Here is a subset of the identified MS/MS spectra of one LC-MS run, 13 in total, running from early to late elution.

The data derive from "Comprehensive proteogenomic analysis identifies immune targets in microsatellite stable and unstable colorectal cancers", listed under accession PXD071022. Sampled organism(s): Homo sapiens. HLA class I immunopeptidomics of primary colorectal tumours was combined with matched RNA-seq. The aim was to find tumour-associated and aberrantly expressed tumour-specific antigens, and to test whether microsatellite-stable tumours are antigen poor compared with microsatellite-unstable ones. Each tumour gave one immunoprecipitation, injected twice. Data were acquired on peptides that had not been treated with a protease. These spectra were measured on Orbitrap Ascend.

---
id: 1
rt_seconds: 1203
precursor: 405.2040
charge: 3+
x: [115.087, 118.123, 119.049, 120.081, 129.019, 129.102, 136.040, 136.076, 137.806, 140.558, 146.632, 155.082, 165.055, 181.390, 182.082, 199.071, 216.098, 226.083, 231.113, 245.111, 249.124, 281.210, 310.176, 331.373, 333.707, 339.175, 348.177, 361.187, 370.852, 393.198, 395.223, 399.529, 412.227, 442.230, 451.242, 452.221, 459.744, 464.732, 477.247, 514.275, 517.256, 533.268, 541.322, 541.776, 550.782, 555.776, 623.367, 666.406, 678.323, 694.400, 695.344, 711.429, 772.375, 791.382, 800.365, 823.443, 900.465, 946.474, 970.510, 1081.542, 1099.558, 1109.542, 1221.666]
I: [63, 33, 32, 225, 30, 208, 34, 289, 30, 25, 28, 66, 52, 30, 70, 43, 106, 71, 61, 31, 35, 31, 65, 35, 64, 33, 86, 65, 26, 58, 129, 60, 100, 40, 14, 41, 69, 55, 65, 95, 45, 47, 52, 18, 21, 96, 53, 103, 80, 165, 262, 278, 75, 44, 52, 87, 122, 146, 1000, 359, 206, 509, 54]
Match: NEFKNRDKY (confident)
Calculated monoisotopic mass: 1212.5887 Da | Cleavages seen: 6 of 8 | Measured neutral mass: 1212.590 Da
Fragment ions: 120.08 imm F; 136.08 imm Y; 182.08 y1; 216.10 a2; 226.08 b2-H2O; 310.18 y2; 339.18 y5-H2O++; 348.18 y5++; 399.53 parent-NH3+++; 412.23 y6++; 477.25 y7-NH3++; 514.28 internal KNRD; 541.78 y8-NH3++; 678.32 y5-NH3; 695.34 y5; 772.38 b6-NH3; 823.44 y6; 970.51 y7; 1081.54 y8-H2O; 1099.56 y8

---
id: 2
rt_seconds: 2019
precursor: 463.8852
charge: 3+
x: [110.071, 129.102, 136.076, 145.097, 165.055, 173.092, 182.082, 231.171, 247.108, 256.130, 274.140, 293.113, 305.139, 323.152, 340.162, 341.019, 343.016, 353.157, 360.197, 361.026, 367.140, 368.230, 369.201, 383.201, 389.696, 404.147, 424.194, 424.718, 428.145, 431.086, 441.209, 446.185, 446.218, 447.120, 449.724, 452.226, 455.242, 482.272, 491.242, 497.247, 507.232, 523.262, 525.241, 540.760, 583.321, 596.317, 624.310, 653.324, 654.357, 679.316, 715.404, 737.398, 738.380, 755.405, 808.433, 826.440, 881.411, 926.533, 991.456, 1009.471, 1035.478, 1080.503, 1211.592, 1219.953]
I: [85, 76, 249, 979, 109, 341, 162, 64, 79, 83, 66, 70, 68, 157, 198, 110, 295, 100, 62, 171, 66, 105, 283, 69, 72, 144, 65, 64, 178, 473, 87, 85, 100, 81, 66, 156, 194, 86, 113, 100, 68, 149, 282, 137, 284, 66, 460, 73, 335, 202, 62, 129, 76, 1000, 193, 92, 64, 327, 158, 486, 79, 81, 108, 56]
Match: DEHLRETQAQY (fairly confident)
Calculated monoisotopic mass: 1388.6321 Da | Cleavages seen: 4 of 10 | Measured neutral mass: 1388.634 Da
Fragment ions: 110.07 imm H; 136.08 imm Y; 182.08 y1; 293.11 y2-NH3; 441.21 b7++; 540.76 b9++; 881.41 b7; 991.46 b8-H2O; 1009.47 b8; 1080.50 b9
Likely interfering peptide: TATATNHVL (2+, m/z 464.25): 173.09 b2; 231.17 y2; 274.14 b3; 368.23 y3; 482.27 y4; 583.32 y5; 654.36 y6; 755.41 y7; 826.44 y8

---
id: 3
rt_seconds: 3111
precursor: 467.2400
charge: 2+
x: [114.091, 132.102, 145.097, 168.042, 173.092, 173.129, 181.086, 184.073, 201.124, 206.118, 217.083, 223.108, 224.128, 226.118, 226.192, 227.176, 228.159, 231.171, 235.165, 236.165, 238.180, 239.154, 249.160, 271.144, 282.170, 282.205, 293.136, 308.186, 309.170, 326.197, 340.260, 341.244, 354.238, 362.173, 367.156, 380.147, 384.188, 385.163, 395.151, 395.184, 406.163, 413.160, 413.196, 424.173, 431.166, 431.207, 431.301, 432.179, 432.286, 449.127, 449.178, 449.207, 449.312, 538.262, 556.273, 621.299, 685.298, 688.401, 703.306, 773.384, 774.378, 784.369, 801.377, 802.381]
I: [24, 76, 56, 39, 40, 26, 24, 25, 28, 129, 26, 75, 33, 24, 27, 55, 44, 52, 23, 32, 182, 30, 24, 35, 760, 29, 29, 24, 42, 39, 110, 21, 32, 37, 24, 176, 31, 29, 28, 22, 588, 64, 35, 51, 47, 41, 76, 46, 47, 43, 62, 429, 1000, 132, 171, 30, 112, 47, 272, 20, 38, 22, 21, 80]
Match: SPQATAM[Oxidation]VL (confident)
Calculated monoisotopic mass: 932.4637 Da | Cleavages seen: 4 of 8 | Measured neutral mass: 932.465 Da
Fragment ions: 114.09 y1-H2O; 132.10 y1; 231.17 y2; 384.19 b4; 538.26 b6-H2O; 556.27 b6; 685.30 b7-H2O; 703.31 b7; 774.38 a8; 784.37 b8-H2O; 802.38 b8

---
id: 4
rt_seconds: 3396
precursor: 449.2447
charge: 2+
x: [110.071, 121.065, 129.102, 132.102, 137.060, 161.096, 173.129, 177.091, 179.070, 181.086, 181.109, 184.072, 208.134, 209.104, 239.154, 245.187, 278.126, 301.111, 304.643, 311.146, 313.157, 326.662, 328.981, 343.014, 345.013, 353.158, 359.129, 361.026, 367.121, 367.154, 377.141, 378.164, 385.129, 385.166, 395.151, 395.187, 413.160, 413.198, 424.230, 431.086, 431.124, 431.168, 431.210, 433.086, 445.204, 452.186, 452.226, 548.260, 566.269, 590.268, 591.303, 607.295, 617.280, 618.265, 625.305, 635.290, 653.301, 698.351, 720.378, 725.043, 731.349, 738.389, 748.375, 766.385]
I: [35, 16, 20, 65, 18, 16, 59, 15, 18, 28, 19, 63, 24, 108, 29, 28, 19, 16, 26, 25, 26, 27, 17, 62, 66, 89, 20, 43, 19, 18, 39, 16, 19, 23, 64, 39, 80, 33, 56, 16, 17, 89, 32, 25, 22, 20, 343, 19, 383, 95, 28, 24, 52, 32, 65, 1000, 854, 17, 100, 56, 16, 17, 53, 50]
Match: HASGVNSIL (confident)
Calculated monoisotopic mass: 896.4716 Da | Cleavages seen: 6 of 8 | Measured neutral mass: 896.475 Da
Fragment ions: 110.07 imm H; 132.10 y1; 181.11 a2; 209.10 b2; 245.19 y2; 278.13 b3-H2O; 353.16 b4; 424.23 a5; 452.23 b5; 548.26 b6-H2O; 566.27 b6; 625.31 a7; 635.29 b7-H2O; 653.30 b7; 738.39 a8; 748.38 b8-H2O; 766.39 b8

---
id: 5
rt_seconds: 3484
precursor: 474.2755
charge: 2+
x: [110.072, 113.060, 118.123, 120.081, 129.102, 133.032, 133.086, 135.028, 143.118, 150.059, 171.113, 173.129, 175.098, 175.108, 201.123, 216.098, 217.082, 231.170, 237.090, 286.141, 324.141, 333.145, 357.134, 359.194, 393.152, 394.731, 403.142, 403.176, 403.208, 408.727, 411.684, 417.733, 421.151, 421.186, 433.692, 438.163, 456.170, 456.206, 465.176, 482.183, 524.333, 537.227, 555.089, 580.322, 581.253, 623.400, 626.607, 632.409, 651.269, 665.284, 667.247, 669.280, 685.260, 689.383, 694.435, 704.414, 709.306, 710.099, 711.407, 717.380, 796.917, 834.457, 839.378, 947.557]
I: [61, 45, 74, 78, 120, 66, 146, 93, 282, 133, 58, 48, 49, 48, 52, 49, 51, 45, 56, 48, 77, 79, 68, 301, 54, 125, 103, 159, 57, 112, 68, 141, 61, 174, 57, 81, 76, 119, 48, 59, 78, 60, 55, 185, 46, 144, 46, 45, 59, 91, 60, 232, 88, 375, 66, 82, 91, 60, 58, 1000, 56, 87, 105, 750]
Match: [Gln->pyro-Glu]-QAAAVRHVL (confident)
Calculated monoisotopic mass: 946.5348 Da | Cleavages seen: 6 of 8 | Measured neutral mass: 946.536 Da
Fragment ions: 110.07 imm H; 231.17 y2; 237.09 b3-NH3; 359.19 b7++; 408.73 b8++; 524.33 y4; 580.32 b6; 623.40 y5; 689.38 a7; 694.44 y6; 717.38 b7

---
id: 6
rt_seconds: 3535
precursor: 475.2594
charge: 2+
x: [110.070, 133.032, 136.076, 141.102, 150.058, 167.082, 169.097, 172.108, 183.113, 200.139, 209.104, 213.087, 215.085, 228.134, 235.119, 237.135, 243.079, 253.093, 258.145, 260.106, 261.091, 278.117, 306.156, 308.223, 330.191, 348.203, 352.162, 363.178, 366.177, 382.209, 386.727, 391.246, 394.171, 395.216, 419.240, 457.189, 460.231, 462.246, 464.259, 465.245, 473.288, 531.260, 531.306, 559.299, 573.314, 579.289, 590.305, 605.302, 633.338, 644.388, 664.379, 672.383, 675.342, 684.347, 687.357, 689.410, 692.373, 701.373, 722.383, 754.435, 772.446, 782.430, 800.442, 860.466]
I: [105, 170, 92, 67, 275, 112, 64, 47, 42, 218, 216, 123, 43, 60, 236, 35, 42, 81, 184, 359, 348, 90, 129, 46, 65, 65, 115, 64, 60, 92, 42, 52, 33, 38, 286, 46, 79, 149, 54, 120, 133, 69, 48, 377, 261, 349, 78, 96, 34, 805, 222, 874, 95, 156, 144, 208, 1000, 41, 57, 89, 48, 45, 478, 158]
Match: NIVHDLPAA (confident)
Calculated monoisotopic mass: 948.5029 Da | Cleavages seen: 6 of 8 | Measured neutral mass: 948.504 Da
Fragment ions: 110.07 imm H; 200.14 a2; 228.13 b2; 258.15 y3; 352.16 internal VHD; 366.18 internal HDL; 395.22 b7++; 464.26 b4; 465.25 internal IVHD; 579.29 b5; 605.30 y6-H2O; 664.38 a6; 675.34 b6-NH3; 692.37 b6; 722.38 y7; 860.47 b8

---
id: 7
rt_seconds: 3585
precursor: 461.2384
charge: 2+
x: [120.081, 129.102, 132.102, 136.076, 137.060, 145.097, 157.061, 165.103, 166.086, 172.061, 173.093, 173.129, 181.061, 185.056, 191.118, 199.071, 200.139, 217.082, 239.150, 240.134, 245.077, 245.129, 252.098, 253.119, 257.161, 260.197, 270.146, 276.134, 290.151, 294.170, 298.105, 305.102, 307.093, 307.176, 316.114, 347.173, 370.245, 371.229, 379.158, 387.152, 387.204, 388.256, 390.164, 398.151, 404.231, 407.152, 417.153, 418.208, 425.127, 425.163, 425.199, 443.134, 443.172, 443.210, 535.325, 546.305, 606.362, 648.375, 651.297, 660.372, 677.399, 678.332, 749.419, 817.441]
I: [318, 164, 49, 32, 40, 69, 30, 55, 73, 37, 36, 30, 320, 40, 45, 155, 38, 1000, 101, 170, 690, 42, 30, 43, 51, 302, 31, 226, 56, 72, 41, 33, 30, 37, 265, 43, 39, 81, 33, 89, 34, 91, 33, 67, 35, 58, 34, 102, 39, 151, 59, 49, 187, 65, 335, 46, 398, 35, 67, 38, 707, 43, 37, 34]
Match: DEAAFQKL (confident)
Calculated monoisotopic mass: 920.4603 Da | Cleavages seen: 6 of 7 | Measured neutral mass: 920.462 Da
Fragment ions: 120.08 imm F; 132.10 y1; 217.08 a2; 245.08 b2; 257.16 internal QK; 260.20 y2; 276.13 internal FQ; 290.15 internal AAF; 298.11 b3-H2O; 316.11 b3; 347.17 internal AFQ; 370.25 y3-H2O; 371.23 y3-NH3; 387.15 b4; 388.26 y3; 404.23 internal FQK; 418.21 internal AAFQ; 535.33 y4; 606.36 y5; 660.37 y6-NH3; 677.40 y6

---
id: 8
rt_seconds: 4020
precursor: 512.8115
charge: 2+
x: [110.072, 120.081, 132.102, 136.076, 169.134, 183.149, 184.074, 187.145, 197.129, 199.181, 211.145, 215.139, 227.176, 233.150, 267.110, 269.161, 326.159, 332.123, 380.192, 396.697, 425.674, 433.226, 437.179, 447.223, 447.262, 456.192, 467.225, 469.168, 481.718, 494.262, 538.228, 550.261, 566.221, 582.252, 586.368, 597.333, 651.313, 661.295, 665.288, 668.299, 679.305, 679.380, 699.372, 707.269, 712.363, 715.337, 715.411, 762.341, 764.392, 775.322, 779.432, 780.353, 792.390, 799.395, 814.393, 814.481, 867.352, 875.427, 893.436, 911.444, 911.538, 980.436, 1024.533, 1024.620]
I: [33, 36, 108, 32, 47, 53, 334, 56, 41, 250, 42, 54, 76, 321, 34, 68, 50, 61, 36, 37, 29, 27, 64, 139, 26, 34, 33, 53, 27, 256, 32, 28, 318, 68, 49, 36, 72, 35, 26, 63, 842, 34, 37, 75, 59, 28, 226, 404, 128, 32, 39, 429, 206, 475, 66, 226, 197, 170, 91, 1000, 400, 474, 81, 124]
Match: LPVEVRQAL (fairly confident)
Calculated monoisotopic mass: 1023.6077 Da | Cleavages seen: 5 of 8 | Measured neutral mass: 1023.608 Da
Fragment ions: 132.10 y1; 183.15 a2; 211.15 b2; 447.26 b8++; 586.37 y5; 715.41 y6; 814.48 y7; 911.54 y8; 1024.62 parent
Likely interfering peptide: IPDSHEITL (2+, m/z 512.77): 233.15 y2; 550.26 b5; 679.31 b6; 699.37 y6; 792.39 b7; 814.39 y7; 893.44 b8; 911.44 y8

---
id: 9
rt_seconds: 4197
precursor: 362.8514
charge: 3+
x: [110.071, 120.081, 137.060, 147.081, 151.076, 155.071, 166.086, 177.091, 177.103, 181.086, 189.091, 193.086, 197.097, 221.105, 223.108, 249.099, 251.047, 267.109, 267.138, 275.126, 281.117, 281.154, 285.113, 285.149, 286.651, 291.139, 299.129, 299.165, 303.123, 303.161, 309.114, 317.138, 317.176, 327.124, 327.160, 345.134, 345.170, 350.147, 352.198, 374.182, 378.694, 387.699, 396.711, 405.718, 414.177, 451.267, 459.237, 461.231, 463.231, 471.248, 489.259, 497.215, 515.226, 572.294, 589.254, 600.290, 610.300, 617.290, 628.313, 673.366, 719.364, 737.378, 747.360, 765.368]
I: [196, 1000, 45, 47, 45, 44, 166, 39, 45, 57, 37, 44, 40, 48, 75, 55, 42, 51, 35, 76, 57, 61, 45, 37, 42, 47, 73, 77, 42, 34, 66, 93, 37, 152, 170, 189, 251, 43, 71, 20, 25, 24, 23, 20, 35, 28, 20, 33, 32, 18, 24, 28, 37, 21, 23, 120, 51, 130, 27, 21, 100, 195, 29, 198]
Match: FEHTIHVGF (confident)
Calculated monoisotopic mass: 1085.5294 Da | Cleavages seen: 7 of 8 | Measured neutral mass: 1085.532 Da
Fragment ions: 110.07 imm H; 120.08 imm F; 166.09 y1; 223.11 y2; 352.20 internal HTI; 374.18 b6-H2O++; 396.71 y7-H2O++; 405.72 y7++; 414.18 b3; 451.27 internal TIHV; 459.24 y4; 461.23 b8++; 489.26 internal HTIH; 497.22 b4-H2O; 515.23 b4; 610.30 b5-H2O; 628.31 b5; 673.37 y6; 737.38 a6; 747.36 b6-H2O; 765.37 b6

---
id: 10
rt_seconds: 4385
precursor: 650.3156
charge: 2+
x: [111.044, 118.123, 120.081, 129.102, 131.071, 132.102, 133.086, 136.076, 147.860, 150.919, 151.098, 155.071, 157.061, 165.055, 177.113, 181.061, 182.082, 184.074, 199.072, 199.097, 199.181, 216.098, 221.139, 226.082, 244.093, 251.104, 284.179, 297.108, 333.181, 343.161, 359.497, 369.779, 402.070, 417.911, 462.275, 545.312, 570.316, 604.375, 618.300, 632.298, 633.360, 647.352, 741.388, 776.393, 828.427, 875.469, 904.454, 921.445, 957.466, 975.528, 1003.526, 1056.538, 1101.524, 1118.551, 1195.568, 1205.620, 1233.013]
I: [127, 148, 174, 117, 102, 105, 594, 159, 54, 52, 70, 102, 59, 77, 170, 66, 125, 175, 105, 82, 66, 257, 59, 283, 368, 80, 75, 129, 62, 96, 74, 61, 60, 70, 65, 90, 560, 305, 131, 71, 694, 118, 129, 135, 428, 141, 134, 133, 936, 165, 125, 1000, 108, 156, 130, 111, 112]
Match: NEVEIRYVDY (confident)
Calculated monoisotopic mass: 1298.6143 Da | Cleavages seen: 7 of 9 | Measured neutral mass: 1298.617 Da
Fragment ions: 136.08 imm Y; 182.08 y1; 216.10 a2; 226.08 b2-H2O; 244.09 b2; 297.11 y2; 343.16 b3; 741.39 b6; 828.43 y6; 904.45 b7; 957.47 y7; 975.53 a8; 1003.53 b8; 1056.54 y8; 1101.52 b9-NH3; 1118.55 b9

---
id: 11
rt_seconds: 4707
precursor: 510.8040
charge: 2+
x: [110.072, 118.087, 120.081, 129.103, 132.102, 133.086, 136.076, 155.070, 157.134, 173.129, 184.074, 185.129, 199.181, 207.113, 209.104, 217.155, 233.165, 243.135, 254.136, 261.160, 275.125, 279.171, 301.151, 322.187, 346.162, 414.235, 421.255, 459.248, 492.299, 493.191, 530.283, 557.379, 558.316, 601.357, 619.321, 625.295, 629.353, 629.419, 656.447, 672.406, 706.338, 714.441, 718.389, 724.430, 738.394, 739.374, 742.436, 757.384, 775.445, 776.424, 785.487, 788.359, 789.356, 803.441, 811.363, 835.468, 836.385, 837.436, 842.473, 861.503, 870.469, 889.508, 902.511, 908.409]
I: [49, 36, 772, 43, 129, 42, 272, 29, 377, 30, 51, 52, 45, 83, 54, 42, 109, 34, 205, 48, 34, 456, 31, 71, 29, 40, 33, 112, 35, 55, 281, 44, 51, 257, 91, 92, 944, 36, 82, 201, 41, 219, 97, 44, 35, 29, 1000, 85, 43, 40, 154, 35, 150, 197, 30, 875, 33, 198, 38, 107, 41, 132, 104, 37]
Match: ALHHAVIFL (confident)
Calculated monoisotopic mass: 1019.5916 Da | Cleavages seen: 7 of 8 | Measured neutral mass: 1019.593 Da
Fragment ions: 110.07 imm H; 120.08 imm F; 132.10 y1; 157.13 a2; 185.13 b2; 209.10 internal HA; 261.16 y2-H2O; 275.13 internal HH; 279.17 y2; 322.19 b3; 346.16 internal HHA; 421.26 internal HAVI; 459.25 b4; 530.28 b5; 601.36 a6; 629.35 b6; 714.44 a7; 724.43 b7-H2O; 742.44 b7; 889.51 b8

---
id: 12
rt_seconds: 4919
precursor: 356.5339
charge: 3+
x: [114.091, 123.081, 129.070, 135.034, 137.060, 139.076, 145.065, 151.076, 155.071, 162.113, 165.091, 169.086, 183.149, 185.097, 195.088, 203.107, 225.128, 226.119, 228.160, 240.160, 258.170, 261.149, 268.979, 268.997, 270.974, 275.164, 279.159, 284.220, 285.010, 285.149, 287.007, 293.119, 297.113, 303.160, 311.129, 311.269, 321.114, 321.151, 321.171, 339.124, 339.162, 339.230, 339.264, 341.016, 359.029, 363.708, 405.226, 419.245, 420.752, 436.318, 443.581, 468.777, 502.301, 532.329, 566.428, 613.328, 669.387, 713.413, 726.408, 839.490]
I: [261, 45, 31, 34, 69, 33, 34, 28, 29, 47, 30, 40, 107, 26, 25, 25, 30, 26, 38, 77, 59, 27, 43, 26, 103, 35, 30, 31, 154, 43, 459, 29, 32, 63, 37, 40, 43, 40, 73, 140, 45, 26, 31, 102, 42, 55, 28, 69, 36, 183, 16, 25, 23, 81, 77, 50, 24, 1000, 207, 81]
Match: MPLGHIMRL (fairly confident)
Calculated monoisotopic mass: 1066.5780 Da | Cleavages seen: 6 of 8 | Measured neutral mass: 1066.580 Da
Fragment ions: 114.09 y1-H2O; 363.71 y6++; 419.25 y3; 468.78 y8++; 532.33 y4; 669.39 y5; 726.41 y6; 839.49 y7

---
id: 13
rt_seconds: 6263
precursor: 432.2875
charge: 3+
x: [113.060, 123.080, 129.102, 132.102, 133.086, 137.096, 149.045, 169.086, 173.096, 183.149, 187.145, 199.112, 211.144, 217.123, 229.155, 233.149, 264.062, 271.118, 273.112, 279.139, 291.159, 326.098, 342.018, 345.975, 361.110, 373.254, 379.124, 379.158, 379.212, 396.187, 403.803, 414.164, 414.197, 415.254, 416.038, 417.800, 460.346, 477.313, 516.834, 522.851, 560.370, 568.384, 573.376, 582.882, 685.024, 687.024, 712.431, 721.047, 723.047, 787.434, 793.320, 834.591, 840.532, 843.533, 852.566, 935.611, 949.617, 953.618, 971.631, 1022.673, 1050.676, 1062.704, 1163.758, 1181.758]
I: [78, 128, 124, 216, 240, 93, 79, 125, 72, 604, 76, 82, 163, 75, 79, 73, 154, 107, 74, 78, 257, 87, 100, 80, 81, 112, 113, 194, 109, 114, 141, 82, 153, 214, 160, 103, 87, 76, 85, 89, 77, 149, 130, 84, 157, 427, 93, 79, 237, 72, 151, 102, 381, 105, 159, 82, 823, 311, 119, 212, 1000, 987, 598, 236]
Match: LPIKLRLIDTL (confident)
Calculated monoisotopic mass: 1293.8384 Da | Cleavages seen: 7 of 10 | Measured neutral mass: 1293.841 Da
Fragment ions: 132.10 y1; 183.15 a2; 211.14 b2; 233.15 y2; 417.80 b7++; 477.31 y8-H2O++; 522.85 b9-H2O++; 573.38 b10-H2O++; 712.43 y6-H2O; 834.59 b7; 843.53 y7; 953.62 y8-H2O; 971.63 y8; 1062.70 b9; 1163.76 b10; 1181.76 y10